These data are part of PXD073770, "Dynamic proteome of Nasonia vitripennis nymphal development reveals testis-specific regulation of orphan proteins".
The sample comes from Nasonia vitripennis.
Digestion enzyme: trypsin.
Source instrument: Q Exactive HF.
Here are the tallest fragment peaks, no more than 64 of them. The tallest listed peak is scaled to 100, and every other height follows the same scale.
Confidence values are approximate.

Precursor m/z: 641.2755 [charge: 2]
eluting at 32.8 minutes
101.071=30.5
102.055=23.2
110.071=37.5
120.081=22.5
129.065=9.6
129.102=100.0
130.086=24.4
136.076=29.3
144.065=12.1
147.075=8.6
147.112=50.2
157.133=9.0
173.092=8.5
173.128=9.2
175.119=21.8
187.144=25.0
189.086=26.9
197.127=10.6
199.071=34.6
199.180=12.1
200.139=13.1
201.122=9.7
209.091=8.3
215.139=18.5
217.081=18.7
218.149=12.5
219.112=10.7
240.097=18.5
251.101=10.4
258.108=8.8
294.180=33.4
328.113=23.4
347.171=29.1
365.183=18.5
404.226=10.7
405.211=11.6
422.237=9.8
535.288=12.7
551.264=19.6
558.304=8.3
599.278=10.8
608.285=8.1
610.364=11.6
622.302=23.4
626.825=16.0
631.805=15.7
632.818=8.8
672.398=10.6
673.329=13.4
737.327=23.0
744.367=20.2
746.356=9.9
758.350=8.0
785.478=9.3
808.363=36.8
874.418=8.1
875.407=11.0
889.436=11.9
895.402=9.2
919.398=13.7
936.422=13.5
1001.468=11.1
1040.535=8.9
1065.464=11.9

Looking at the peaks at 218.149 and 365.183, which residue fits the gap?
The interval measures 147.034 and matches methionine (M) with oxidation, residue mass 147.035.

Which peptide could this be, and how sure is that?
DTEQADAWM(+15.99)AK
Confidence in the match: secure, 99%
Other contenders: none in contention

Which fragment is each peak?
  101.07 immonium Q
  102.06 immonium E
  129.10 y1-H2O+
  130.09 y1-NH3+
  147.11 y1+
  189.09 a2+
  199.07 b2-H2O+
  200.14 y2-H2O+
  201.12 y2-NH3+
  217.08 b2+
  218.15 y2+
  258.11 int ADA
  328.11 b3-H2O+
  347.17 y3-H2O+
  365.18 y3+
  551.26 y4+
  558.30 y5-CH4SO+
  622.30 y5+
  673.33 y6-CH4SO+
  737.33 y6+
  744.37 y7-CH4SO+
  808.36 y7+
  919.40 y8-NH3+
  936.42 y8+
  1001.47 y9-CH4SO+
  1065.46 y9+

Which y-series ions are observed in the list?
y1, y2, y3, y4, y5, y6, y7, y8 and y9.

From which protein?
Spectrin alpha chain (A0A7M7IPM5), residues 480 to 490 (other genes whose proteins hold it: 1).